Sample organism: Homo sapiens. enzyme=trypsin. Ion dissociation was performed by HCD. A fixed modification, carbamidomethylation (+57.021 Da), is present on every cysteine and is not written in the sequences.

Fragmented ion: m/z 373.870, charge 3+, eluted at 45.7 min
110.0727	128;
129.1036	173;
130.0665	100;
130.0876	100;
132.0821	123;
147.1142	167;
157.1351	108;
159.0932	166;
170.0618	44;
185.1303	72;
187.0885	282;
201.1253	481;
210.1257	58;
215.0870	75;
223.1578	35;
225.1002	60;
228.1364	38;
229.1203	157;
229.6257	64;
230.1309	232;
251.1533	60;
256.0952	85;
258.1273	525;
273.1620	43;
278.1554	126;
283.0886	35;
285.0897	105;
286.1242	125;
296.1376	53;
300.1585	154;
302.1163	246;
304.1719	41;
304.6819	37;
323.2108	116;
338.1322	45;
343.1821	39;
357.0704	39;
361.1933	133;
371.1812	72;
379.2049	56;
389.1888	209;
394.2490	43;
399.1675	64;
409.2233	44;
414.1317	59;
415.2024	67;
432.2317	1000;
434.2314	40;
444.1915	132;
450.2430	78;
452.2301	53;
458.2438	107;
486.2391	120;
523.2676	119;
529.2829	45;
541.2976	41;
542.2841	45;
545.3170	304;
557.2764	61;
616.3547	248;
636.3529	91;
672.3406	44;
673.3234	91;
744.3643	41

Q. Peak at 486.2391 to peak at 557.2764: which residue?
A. Delta = 71.0373; match: alanine (A) (residue mass 71.0371).

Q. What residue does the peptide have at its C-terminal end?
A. Lysine, K.

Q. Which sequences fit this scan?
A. {"AWDIAIATMK": 0.99}

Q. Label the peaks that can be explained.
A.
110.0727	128 unassigned;
129.1036	173 y1-H2O;
130.0665	100 unassigned;
130.0876	100 y1-NH3;
132.0821	123 unassigned;
147.1142	167 y1;
157.1351	108 IA-CO internal;
159.0932	166 W immonium;
170.0618	44 unassigned;
185.1303	72 IA internal;
187.0885	282 unassigned;
201.1253	481 DI-CO internal;
210.1257	58 unassigned;
215.0870	75 unassigned;
223.1578	35 unassigned;
225.1002	60 unassigned;
228.1364	38 unassigned;
229.1203	157 DI internal;
229.6257	64 unassigned;
230.1309	232 a2;
251.1533	60 unassigned;
256.0952	85 unassigned;
258.1273	525 b2;
273.1620	43 y5-H2O 2+;
278.1554	126 y2;
283.0886	35 unassigned;
285.0897	105 unassigned;
286.1242	125 unassigned;
296.1376	53 unassigned;
300.1585	154 DIA internal;
302.1163	246 WD internal;
304.1719	41 unassigned;
304.6819	37 unassigned;
323.2108	116 unassigned;
338.1322	45 unassigned;
343.1821	39 unassigned;
357.0704	39 unassigned;
361.1933	133 y3-H2O;
371.1812	72 unassigned;
379.2049	56 y3;
389.1888	209 unassigned;
394.2490	43 unassigned;
399.1675	64 unassigned;
409.2233	44 unassigned;
414.1317	59 unassigned;
415.2024	67 WDI internal;
432.2317	1000 y4-H2O;
434.2314	40 unassigned;
444.1915	132 unassigned;
450.2430	78 y4;
452.2301	53 unassigned;
458.2438	107 a4;
486.2391	120 b4;
523.2676	119 unassigned;
529.2829	45 a5;
541.2976	41 unassigned;
542.2841	45 unassigned;
545.3170	304 y5-H2O;
557.2764	61 b5;
616.3547	248 y6-H2O;
636.3529	91 unassigned;
672.3406	44 unassigned;
673.3234	91 unassigned;
744.3643	41 unassigned

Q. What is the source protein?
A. Peptidyl-prolyl cis-trans isomerase FKBP4 (FKBP4, Q02790), residues 89 to 98.

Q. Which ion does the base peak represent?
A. m/z 432.2317 represents y4-H2O, namely the last 4 residues (ATMK), charge 1+ after loss of water.